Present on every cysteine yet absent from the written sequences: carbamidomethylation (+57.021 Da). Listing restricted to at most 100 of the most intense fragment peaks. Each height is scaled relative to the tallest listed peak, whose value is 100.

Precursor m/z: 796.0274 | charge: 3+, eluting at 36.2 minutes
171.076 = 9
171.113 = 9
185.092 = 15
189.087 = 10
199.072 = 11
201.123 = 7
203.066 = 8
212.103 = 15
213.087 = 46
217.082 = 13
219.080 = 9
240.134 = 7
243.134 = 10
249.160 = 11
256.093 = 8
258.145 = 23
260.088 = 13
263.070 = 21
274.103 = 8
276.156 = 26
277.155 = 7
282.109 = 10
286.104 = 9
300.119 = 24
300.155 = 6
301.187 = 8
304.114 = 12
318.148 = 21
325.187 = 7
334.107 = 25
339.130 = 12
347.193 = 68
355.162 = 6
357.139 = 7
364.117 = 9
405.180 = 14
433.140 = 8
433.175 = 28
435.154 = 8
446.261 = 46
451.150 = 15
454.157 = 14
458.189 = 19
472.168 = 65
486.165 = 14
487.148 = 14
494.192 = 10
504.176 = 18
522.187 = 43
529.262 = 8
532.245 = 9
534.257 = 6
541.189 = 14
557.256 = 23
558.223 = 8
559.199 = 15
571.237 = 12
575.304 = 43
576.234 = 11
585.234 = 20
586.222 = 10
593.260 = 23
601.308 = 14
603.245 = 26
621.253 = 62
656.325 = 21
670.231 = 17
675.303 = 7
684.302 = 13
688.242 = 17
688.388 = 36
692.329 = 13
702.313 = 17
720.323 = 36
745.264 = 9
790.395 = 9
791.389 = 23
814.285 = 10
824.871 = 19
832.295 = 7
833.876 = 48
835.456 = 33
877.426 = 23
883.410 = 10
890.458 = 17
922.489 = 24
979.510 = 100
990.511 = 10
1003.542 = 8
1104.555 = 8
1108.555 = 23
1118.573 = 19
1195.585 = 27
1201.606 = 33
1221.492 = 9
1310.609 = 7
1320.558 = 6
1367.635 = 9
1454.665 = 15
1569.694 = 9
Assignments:
276.156 y2 +EK
347.193 y3 +A
446.261 y4 +V
575.304 y5 +E
688.388 y6 +I
835.456 y7 +F
922.489 y8 +S
979.510 y9 +G
1108.555 y10 +E
1195.585 y11 +S
1310.609 y12 +D
1367.635 y13 +G
1454.665 y14 +S
1569.694 y15 +D
833.876 y16^2+ +P
883.410 y17^2+ +V
189.087 b2 +ST
304.114 b3 +D
451.150 b4 +M[Oxidation]
522.187 b5 +A
621.253 b6 +V
720.323 b7 +V
258.145 y2-18
824.871 y16-18^2+
171.076 b2-18
286.104 b3-18
433.140 b4-18
458.189 b5-64
504.176 b5-18
557.256 b6-64
603.245 b6-18
656.325 b7-64
702.313 b7-18
494.192 a5
593.260 a6
692.329 a7
171.113 internal AV
185.092 internal PD-28
199.072 internal TD-18
203.066 internal DS
213.087 internal PD
217.082 internal TD
219.080 internal M[Oxidation]A
243.134 internal IE
256.093 internal SEG-18
260.088 internal DSG
263.070 internal DM[Oxidation]
274.103 internal SEG
282.109 internal PDS-18
300.119 internal PDS
300.155 internal EVA
318.148 internal M[Oxidation]AV
334.107 internal DM[Oxidation]A
357.139 internal PDSG
364.117 internal TDM[Oxidation]
433.175 internal DM[Oxidation]AV
435.154 internal TDM[Oxidation]A
472.168 internal PDSGD
559.199 internal PDSGDS
Interpretation: STDM[Oxidation]AVVPDSGDSEGSFIEVAEK (99%)
Elemental formula: C99H156N24O42S
Mass error: +3.1 ppm
Share of listed intensity explained: 73%
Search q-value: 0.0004
Measured neutral mass: 2385.060 Da

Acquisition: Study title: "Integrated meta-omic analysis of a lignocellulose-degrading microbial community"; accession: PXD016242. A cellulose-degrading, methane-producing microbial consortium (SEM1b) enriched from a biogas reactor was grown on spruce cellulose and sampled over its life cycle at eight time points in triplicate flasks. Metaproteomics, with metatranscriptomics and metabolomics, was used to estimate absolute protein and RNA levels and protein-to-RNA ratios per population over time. Sample conditions: organism: SEM1b microbial consortium (Ruminiclostridium thermocellum, Coprothermobacter proteolyticus, Methanothermobacter thermautotrophicus and others); material: cells from culture; medium: spruce cellulose medium; time: 38 h. Proteins were subjected to digestion with trypsin. Which instrument and fragmentation? Q Exactive and HCD.